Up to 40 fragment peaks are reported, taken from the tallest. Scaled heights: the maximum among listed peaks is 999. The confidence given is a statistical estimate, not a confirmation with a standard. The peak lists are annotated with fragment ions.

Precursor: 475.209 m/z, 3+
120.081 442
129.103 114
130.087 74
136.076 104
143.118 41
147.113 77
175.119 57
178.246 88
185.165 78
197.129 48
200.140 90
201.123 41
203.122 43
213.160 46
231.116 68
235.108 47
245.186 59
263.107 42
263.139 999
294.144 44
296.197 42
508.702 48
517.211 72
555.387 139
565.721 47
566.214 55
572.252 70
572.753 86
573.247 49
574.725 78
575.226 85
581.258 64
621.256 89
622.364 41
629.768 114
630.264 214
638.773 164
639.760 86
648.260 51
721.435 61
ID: not identified
Neutral mass: 1422.605 Da

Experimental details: Species of origin: Moorella thermoacetica ATCC 39073. Sample conditions: strain: ATCC 39073. Protein digestion was performed with trypsin. Acquisition details: instrument Orbitrap Fusion Lumos, fragmentation HCD.